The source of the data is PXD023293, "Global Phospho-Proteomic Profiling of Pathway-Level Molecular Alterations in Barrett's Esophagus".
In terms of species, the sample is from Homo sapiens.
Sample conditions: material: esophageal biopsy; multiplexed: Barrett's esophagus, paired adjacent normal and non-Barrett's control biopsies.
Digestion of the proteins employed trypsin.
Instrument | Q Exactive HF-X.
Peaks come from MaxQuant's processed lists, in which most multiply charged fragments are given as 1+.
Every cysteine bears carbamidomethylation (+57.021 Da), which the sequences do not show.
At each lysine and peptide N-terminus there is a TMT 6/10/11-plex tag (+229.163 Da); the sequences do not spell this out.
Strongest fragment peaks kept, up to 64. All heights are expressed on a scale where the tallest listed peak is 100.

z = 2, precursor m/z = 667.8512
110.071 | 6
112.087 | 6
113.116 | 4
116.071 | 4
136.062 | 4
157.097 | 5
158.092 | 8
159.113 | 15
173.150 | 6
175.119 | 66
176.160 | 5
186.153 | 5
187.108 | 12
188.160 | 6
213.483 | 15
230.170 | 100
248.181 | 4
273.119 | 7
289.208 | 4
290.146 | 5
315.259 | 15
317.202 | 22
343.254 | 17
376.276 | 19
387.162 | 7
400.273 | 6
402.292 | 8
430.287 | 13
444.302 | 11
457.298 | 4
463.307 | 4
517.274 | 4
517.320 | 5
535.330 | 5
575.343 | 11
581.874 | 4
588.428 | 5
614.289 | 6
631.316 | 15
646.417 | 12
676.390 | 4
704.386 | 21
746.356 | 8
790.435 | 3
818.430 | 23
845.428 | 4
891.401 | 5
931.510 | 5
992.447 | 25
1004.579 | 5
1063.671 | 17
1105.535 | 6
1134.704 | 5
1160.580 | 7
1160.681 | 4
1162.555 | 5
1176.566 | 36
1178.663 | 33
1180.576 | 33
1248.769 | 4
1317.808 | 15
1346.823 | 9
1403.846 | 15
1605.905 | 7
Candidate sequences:
1. ITMQ[Deamidated]NLNDR | 50%
2. LTMQ[Deamidated]NLNDR | 50%
Mass alone cannot separate the I and L versions.
Observed mass: 1333.688 Da
Fragment ions for the first candidate: 175.12 -> y1, 290.15 -> y2, 517.27 -> y4, 631.32 -> y5, 891.40 -> y7, 992.45 -> y8, 343.25 -> b1, 444.30 -> b2, 575.34 -> b3, 704.39 -> b4, 818.43 -> b5, 931.51 -> b6, 1160.58 -> b8, 158.09 -> y1-NH3, 273.12 -> y2-NH3, 387.16 -> y3-NH3, 614.29 -> y5-NH3, 315.26 -> a1, 676.39 -> a4, 790.44 -> a5, 112.09 -> imm R-NH3, 230.17 -> whole tag